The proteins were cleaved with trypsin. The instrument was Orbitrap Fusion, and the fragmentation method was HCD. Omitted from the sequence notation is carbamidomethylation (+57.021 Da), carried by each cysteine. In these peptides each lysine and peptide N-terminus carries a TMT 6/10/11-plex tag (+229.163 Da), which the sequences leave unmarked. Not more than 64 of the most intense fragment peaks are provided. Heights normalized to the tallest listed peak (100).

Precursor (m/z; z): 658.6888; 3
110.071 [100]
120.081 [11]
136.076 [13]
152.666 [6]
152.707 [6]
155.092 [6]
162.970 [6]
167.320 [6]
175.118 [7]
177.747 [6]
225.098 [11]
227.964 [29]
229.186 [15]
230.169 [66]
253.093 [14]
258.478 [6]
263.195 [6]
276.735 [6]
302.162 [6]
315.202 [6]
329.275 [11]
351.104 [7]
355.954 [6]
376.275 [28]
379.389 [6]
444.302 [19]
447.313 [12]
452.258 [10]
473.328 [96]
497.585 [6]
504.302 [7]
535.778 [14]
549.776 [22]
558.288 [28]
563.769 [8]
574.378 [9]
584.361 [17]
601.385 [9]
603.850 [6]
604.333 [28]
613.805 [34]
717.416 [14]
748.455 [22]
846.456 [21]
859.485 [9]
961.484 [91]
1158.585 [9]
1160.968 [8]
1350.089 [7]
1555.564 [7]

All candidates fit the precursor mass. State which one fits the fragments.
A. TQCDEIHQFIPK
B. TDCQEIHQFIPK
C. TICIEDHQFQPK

The answer is TICIEDHQFQPK, option C. The b and y ion matches total 2 for A, 2 for B and 11 for C.

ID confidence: 0.99
Ions assigned: imm H at 110.071 | imm F at 120.081 | internal DH-CO at 225.098 | whole tag at 230.169 | internal DH at 253.093 | y1+ at 376.275 | b2+ at 444.302 | y2+ at 473.328 | b7++ at 549.776 | y3-NH3+ at 584.361 | y3+ at 601.385 | b3+ at 604.333 | b8++ at 613.805 | b4+ at 717.416 | y4+ at 748.455 | b5+ at 846.456 | y5-NH3+ at 859.485 | b6+ at 961.484